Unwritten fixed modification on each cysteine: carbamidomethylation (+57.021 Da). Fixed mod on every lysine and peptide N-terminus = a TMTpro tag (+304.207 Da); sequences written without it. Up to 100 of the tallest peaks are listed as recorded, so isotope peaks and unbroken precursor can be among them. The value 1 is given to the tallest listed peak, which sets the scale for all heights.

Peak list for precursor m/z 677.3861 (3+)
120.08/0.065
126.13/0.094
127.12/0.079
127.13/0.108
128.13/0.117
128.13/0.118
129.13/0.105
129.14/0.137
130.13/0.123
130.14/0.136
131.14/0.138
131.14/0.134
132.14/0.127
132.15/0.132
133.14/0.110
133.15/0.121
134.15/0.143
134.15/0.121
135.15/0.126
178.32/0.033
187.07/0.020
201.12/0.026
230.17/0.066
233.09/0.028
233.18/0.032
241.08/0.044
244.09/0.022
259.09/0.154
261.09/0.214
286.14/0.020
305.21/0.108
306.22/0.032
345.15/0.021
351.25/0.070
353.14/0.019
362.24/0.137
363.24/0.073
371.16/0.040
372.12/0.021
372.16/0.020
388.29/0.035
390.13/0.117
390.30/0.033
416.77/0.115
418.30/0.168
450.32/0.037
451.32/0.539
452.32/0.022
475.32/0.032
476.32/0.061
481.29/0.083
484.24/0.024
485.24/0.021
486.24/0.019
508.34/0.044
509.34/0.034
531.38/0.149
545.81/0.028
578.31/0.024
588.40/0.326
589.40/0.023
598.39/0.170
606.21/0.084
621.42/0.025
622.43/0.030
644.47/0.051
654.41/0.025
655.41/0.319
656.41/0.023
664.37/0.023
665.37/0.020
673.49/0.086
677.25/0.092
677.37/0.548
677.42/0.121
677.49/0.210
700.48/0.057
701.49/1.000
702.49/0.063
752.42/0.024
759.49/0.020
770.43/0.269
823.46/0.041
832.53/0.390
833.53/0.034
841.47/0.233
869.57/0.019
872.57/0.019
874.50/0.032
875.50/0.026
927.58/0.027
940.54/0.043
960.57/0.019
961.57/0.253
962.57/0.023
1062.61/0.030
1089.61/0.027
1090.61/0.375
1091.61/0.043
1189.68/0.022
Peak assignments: 120.08 immonium F, 126.13 tag reporter, 127.12 tag reporter, 127.13 tag reporter, 128.13 tag reporter, 128.13 tag reporter, 129.13 tag reporter, 129.14 tag reporter, 130.13 tag reporter, 130.14 tag reporter, 131.14 tag reporter, 131.14 tag reporter, 132.14 tag reporter, 132.15 tag reporter, 133.14 tag reporter, 133.15 tag reporter, 134.15 tag reporter, 134.15 tag reporter, 135.15 tag reporter, 187.07 AD internal, 233.09 ME-CO internal, 241.08 EE-H2O internal, 244.09 ADG internal, 259.09 EE internal, 261.09 ME internal, 286.14 VAD internal, 305.21 whole tag, 306.22 whole tag isotope, 372.12 MEE-H2O internal, 390.13 MEE internal, 390.30 a1, 418.30 b1, 451.32 y1, 452.32 y1 isotope, 531.38 b2, 588.40 b3, 589.40 b3 isotope, 598.39 y2, 655.41 y3, 656.41 y3 isotope, 673.49 a4, 701.49 b4, 702.49 b4 isotope, 752.42 y4-H2O, 770.43 y4, 823.46 y5-H2O, 832.53 b5, 833.53 b5 isotope, 841.47 y5, 940.54 y6, 961.57 b6, 962.57 b6 isotope, 1062.61 a7, 1090.61 b7, 1091.61 b7 isotope, 1189.68 b8
Candidate peptides:
- IIGIMEEVADGFK - 99%
Mods: only the fixed ones
Precursor error: -2.5 ppm
Share of listed intensity explained: 75%
Bond coverage: 12 of 12
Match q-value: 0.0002
Taxon: Homo sapiens
Neutral mass: 2029.136 Da
Order not shown by the fragments: none

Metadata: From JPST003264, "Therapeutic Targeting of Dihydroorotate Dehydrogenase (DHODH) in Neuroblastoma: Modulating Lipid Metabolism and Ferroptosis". The sample was taken from Homo sapiens. Experimental condition: strain: SK-N-BE(2)C; material: cells; medium: DMEM with 10% fetal bovine serum; mixed conditions: Regorafenib vs DMSO vehicle, DHODH shRNA knockdown vs LacZ control; fraction: fraction 7. Proteolytic enzyme: trypsin. Acquired on Orbitrap Fusion Lumos with HCD.